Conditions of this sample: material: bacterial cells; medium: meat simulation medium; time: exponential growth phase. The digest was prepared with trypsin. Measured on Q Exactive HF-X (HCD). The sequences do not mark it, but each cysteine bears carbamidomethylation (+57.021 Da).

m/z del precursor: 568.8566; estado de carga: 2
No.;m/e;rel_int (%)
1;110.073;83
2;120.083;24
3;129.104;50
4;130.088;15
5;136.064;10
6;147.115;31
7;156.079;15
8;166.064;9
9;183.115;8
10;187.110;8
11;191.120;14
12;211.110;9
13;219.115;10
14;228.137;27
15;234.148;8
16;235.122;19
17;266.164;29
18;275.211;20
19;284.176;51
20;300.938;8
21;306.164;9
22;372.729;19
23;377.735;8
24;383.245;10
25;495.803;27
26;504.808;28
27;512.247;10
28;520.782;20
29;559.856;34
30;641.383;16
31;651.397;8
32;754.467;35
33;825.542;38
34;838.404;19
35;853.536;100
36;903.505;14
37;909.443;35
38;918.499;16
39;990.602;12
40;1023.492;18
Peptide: RGVAGTVLVHK
Reliability: 90%
Mods: none
Elemental formula: C50H89N17O13
Measured neutral mass: 1135.699 Da
Residues whose order the peaks leave open: R1-V7
Peak annotations:
- Imm-H, 110.073
- y1-H2O, 129.104
- y1-NH3, 130.088
- y1, 147.115
- int. GVA, 228.137
- y2-H2O, 266.164
- y2, 284.176
- b8++, 377.735
- y3, 383.245
- b10++, 495.803
- prec-H2O++, 559.856
- b7, 641.383
- b8, 754.467
- a9, 825.542
- b9, 853.536
- b10, 990.602